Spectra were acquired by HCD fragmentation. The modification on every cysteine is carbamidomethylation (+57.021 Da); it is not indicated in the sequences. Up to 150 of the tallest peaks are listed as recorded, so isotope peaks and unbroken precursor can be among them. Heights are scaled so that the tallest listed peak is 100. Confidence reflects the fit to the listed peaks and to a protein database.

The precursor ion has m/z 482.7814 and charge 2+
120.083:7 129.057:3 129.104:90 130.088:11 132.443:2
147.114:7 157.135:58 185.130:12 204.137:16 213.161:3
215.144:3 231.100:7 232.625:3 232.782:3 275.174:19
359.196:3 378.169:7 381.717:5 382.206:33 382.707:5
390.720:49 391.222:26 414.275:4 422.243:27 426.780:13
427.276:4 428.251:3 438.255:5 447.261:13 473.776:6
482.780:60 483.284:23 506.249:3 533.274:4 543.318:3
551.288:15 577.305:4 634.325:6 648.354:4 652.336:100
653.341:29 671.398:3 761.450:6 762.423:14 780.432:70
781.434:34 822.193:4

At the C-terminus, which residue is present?
K = lysine.

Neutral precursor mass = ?
Multiplying (m/z − 1.00728) by 2 gives a neutral mass of 963.548 Da.

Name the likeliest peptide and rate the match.
ALKTEFAGK
Probability correct: 0.99

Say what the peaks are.
ion	m/z
imm F	120.083
y1-H2O	129.104
y1-NH3	130.088
y1	147.114
a2	157.135
b2	185.130
y2	204.137
int(TE)	231.100
y3	275.174
int(KTE)	359.196
int(TEF)	378.169
y7-H2O^2	381.717
y7-NH3^2	382.206
y7-NH3^2+i	382.707
y7^2	390.720
y7^2+i	391.222
b4	414.275
y4	422.243
y8-H2O^2	438.255
y8^2	447.261
precursor-H2O^2	473.776
precursor^2	482.780
precursor^2+i	483.284
y5-H2O	533.274
b5	543.318
y5	551.288
y6-H2O	634.325
y6	652.336
y6+i	653.341
y7-H2O	762.423
y7	780.432
y7+i	781.434

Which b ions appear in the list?
b2, b4 and b5.

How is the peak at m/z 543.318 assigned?
mz=543.318; ion=b5; description=the first 5 residues (ALKTE), charge 1+

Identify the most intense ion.
The signal at m/z 652.336 is annotated y6: the last 6 residues (TEFAGK), charge 1+.